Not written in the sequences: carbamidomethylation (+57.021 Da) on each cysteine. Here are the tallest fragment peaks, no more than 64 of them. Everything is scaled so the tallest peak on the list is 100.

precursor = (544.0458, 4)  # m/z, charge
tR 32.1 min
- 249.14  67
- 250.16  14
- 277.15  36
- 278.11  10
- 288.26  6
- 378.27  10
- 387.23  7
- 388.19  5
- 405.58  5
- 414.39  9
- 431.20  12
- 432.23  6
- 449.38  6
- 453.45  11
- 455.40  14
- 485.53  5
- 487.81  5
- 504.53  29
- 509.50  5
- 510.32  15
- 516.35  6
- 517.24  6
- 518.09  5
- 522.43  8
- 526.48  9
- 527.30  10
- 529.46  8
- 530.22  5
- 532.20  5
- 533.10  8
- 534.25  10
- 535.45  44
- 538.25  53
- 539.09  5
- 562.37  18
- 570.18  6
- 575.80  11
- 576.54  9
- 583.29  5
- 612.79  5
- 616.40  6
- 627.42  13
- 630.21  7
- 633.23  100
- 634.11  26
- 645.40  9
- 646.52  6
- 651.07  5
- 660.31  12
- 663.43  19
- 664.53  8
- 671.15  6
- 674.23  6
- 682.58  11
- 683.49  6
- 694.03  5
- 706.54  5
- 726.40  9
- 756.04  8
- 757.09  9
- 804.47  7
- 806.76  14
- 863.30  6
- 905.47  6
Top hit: YITALTFGNVHGAYKPGHVK
Estimated probability: 90%
PTMs: none
Molecular formula: C102H153N27O26
Calculated mass: 2172.1480 Da
Matched intensity: 52%
Neutral mass: 2172.154 Da
Order not fixed by the main ion series: Y1-I2, G8-K20
Explained peaks:
- 249.14  67 (a2)
- 250.16  14 (unassigned)
- 277.15  36 (b2)
- 278.11  10 (unassigned)
- 288.26  6 (unassigned)
- 378.27  10 (b3)
- 387.23  7 (unassigned)
- 388.19  5 (unassigned)
- 405.58  5 (unassigned)
- 414.39  9 (unassigned)
- 431.20  12 (b4-H2O)
- 432.23  6 (unassigned)
- 449.38  6 (b4)
- 453.45  11 (unassigned)
- 455.40  14 (y13^3)
- 485.53  5 (unassigned)
- 487.81  5 (unassigned)
- 504.53  29 (y14^3)
- 509.50  5 (unassigned)
- 510.32  15 (unassigned)
- 516.35  6 (unassigned)
- 517.24  6 (unassigned)
- 518.09  5 (unassigned)
- 522.43  8 (unassigned)
- 526.48  9 (unassigned)
- 527.30  10 (unassigned)
- 529.46  8 (unassigned)
- 530.22  5 (unassigned)
- 532.20  5 (unassigned)
- 533.10  8 (unassigned)
- 534.25  10 (unassigned)
- 535.45  44 (unassigned)
- 538.25  53 (y15^3)
- 539.09  5 (unassigned)
- 562.37  18 (b5)
- 570.18  6 (unassigned)
- 575.80  11 (y16^3)
- 576.54  9 (unassigned)
- 583.29  5 (unassigned)
- 612.79  5 (unassigned)
- 616.40  6 (unassigned)
- 627.42  13 (unassigned)
- 630.21  7 (unassigned)
- 633.23  100 (y18^3)
- 634.11  26 (unassigned)
- 645.40  9 (b6-H2O or y12-NH3^2)
- 646.52  6 (unassigned)
- 651.07  5 (unassigned)
- 660.31  12 (unassigned)
- 663.43  19 (b6)
- 664.53  8 (b6 isotope)
- 671.15  6 (unassigned)
- 674.23  6 (unassigned)
- 682.58  11 (y13^2)
- 683.49  6 (unassigned)
- 694.03  5 (unassigned)
- 706.54  5 (unassigned)
- 726.40  9 (unassigned)
- 756.04  8 (y14^2)
- 757.09  9 (unassigned)
- 804.47  7 (unassigned)
- 806.76  14 (y15^2)
- 863.30  6 (unassigned)
- 905.47  6 (unassigned)

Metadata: The sample was sourced from Cutibacterium granulosum DSM 20700. The enzyme used for digestion was trypsin. MS instrument: Orbitrap Fusion Lumos | fragmentation: CID. The fragment scans are low resolution (about ±0.5 m/z).